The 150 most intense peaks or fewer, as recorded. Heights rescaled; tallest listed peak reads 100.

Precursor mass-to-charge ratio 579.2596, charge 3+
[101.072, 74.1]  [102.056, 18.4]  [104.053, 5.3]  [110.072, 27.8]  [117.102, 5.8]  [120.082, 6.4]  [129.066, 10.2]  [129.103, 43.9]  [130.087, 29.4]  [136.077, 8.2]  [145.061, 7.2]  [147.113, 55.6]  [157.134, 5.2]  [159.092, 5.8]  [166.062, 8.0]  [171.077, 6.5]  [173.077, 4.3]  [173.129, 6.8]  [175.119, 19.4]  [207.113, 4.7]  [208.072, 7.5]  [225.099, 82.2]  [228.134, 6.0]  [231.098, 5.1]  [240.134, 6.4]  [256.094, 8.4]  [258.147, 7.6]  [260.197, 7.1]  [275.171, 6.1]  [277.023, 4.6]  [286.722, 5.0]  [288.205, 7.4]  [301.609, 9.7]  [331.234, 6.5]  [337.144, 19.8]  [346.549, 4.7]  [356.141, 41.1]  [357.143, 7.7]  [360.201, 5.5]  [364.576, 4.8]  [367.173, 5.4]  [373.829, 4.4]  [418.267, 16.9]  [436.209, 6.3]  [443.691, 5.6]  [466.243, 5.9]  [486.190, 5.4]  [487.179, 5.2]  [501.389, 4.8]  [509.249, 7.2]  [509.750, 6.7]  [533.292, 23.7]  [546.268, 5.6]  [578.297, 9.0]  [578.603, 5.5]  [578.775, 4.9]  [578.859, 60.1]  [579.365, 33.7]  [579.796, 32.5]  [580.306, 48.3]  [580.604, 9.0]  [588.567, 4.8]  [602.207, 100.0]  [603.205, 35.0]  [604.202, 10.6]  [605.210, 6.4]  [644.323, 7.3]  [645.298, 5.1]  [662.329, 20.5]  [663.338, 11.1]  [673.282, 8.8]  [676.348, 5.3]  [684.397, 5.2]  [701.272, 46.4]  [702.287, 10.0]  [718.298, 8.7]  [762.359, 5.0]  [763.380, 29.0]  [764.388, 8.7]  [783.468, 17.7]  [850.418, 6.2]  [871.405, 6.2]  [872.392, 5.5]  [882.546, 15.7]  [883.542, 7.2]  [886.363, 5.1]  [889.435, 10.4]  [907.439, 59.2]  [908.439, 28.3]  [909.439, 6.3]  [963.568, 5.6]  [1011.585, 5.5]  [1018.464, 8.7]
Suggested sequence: SHMMDVQGSTQ(deam)DSAIK
Chance of being right: 99%
Monoisotopic mass: 1734.7553 Da
Precursor mass error: +1.0 ppm
Matched intensity: 61%
Backbone bonds with an ion: 14 of 15
Measured neutral mass: 1734.757 Da
Residues the ladder does not order: S1-H2
Matched peaks: 602.21 b5; 225.10 b2; 101.07 imm(Q); 907.44 y9; 147.11 y1; 701.27 b6; 129.10 y1-H2O; 356.14 b3; 603.21 b5 13C; 130.09 y1-NH3; 763.38 y7; 908.44 y9 13C; 110.07 imm(H); 533.29 y5; 662.33 y6; 418.27 y4; 663.34 y6 13C; 889.44 y9-H2O; 301.61 b5 2+; 673.28 a6; 764.39 y7 13C; 1018.46 y10-NH3; 357.14 b3 13C; 258.15 y5-H2O 2+; 644.32 y6-H2O; 509.25 y10-H2O 2+; 145.06 internal-GS; 260.20 y2; 509.75 y10-H2O 2+ 13C; 331.23 y3; 909.44 y9 13C2; 850.42 y8; 228.13 internal-VQ; 104.05 imm(M); 487.18 b4; 886.36 b8; 231.10 internal-TQ(deam)

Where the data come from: The biological material was derived from Homo sapiens. Recorded for this sample: material: cells; extract: HLA class I bound peptides (immunoprecipitation); fraction: SCX fraction 2. Fragmentation by HCD.